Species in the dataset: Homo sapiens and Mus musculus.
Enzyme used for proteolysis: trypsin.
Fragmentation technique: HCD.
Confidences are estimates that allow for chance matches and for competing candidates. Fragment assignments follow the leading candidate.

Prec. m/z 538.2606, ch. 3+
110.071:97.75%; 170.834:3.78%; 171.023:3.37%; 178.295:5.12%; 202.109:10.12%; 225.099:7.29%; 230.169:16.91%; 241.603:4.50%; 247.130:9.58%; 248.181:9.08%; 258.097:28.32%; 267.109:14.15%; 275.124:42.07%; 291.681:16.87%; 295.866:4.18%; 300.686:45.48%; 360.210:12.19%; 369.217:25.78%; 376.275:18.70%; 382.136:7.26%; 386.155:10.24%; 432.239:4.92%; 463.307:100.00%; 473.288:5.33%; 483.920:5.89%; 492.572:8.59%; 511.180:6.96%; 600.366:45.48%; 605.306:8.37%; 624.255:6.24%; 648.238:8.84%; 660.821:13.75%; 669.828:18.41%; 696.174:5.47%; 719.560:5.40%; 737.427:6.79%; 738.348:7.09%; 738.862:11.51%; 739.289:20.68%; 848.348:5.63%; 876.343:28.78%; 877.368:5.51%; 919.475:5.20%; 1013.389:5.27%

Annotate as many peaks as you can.
376.275 -> y1; 463.307 -> y2; 600.366 -> y3; 300.686 -> y3²⁺; 737.427 -> y4; 369.217 -> y4²⁺; 605.306 -> y8²⁺; 669.828 -> y9²⁺; 492.572 -> y10³⁺; 275.124 -> b2; 648.238 -> b5; 876.343 -> b7; 291.681 -> y3-H2O²⁺; 360.210 -> y4-H2O²⁺; 660.821 -> y9-H2O²⁺; 386.155 -> b3-H2O; 247.130 -> a2; 848.348 -> a7; 225.099 -> internal HS; 267.109 -> internal HE; 382.136 -> internal HED; 511.180 -> internal HEDE; 110.071 -> immonium H; 230.169 -> tag ion

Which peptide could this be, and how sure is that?
HHEDEIDHHSK(tmt), confident